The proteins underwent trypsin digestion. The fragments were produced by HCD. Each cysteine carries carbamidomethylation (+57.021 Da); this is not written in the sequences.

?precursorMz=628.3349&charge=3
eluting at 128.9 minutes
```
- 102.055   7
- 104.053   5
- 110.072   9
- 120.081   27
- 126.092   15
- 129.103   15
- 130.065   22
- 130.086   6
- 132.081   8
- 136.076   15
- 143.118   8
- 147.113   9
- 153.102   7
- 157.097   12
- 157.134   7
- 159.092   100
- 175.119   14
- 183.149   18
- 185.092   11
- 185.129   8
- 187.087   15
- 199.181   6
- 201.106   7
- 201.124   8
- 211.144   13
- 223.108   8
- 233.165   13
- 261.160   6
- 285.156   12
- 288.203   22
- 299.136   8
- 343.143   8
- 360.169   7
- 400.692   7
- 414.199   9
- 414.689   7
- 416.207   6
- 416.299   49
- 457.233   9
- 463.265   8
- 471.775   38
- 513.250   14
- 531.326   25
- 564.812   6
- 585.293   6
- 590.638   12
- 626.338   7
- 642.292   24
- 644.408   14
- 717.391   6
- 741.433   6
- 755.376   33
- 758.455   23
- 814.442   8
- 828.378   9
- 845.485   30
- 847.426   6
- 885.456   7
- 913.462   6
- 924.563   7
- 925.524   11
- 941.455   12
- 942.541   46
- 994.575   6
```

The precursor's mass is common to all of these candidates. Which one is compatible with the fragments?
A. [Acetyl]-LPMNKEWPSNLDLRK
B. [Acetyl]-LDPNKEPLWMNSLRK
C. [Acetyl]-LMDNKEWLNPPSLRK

Result: A, [Acetyl]-LPMNKEWPSNLDLRK.

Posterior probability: 0.95
Identified fragments: 102.055 (imm E), 104.053 (imm M), 129.103 (y1-H2O), 130.086 (y1-NH3), 147.113 (y1), 157.097 (internal PS-CO), 159.092 (imm W), 185.092 (internal PS), 299.136 (internal PSN), 343.143 (internal PMN), 416.299 (y3), 463.265 (y8-NH3++), 471.775 (y8++), 531.326 (y4), 564.812 (y9++), 626.338 (b5), 644.408 (y5), 741.433 (y6-NH3), 755.376 (b6), 758.455 (y6), 845.485 (y7), 913.462 (a7), 941.455 (b7), 942.541 (y8)